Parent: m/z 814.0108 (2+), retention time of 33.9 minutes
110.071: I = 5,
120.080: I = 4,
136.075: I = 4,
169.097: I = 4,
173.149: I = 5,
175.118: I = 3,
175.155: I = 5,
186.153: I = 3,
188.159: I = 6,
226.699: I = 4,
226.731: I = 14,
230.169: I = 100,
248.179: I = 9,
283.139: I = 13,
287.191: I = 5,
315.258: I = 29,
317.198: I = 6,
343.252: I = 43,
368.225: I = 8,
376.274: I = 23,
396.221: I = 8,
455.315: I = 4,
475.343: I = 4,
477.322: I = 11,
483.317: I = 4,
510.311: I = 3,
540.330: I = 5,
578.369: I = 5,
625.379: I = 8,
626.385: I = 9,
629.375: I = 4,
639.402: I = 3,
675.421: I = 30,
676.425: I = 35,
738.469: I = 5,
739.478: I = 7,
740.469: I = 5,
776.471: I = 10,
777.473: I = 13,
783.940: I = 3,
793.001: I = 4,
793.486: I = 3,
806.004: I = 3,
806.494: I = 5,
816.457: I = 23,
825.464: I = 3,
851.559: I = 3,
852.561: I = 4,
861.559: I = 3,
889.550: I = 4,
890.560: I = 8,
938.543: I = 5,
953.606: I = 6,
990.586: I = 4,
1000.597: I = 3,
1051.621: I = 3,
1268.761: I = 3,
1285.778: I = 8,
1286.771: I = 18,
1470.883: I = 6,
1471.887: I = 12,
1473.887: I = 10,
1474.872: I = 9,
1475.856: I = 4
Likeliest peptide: (+229.16)-LPANILTPTTK(+229.16)
Probability correct: 0.99
Not ruled out: none in contention
Modifications: a TMT 6/10/11-plex tag on the N-terminus and a TMT 6/10/11-plex tag on K11 | Molecular formula: C69[13C]8H133N15[15N]2O20 | Order not fixed by the main ion series: P2-N4
Fragment matches:
| m/z | ion |
|---|---|
| 230.17 | whole tag |
| 283.14 | int. PAN |
| 315.26 | a1 |
| 343.25 | b1 |
| 376.27 | y1 |
| 396.22 | int. PANI |
| 477.32 | y2 |
| 578.37 | y3 |
| 625.38 | b4 |
| 675.42 | y4 |
| 738.47 | b5 |
| 776.47 | y5 |
| 851.56 | b6 |
| 889.55 | y6 |

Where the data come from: organism=Arabidopsis thaliana. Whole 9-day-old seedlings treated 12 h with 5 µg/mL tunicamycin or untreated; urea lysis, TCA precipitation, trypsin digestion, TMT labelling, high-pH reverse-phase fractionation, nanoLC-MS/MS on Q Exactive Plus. The sample: material: whole seedlings. The protease here was trypsin. Fragmentation mode: HCD.